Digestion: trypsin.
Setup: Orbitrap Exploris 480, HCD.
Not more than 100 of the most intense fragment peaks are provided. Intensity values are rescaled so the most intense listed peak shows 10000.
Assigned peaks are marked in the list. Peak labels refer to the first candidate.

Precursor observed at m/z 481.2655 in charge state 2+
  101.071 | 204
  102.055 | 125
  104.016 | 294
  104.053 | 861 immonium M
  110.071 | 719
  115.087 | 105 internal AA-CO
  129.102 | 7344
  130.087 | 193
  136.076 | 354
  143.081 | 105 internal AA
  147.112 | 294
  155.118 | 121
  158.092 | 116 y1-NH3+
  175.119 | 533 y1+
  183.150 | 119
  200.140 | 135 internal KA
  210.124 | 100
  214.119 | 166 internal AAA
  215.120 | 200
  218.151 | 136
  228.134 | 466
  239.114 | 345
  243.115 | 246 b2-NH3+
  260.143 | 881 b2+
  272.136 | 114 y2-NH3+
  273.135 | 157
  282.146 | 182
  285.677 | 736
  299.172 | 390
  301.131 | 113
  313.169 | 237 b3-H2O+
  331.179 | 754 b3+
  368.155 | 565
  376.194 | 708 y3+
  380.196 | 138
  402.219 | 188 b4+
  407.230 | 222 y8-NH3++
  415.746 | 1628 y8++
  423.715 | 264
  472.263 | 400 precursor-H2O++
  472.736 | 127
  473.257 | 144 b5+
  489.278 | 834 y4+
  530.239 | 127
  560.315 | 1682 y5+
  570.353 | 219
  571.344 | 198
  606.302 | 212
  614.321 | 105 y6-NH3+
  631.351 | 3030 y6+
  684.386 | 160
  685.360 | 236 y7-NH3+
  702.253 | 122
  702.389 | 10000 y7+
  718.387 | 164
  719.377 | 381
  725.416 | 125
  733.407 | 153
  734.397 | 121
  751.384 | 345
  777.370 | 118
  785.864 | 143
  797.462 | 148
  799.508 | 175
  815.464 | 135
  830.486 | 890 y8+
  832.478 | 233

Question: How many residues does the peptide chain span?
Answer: 9 amino acid residues.

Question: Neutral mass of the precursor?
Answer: The calculation (m/z − 1.00728) × 2 returns 960.516 Da.

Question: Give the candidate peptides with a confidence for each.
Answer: {"MKAAALSNR": "99%"}

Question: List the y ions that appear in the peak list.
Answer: y1, y3, y4, y5, y6, y7 and y8.

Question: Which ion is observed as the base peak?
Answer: The ion y7+ accounts for m/z 702.389: the last 7 residues (AAALSNR), charge 1+.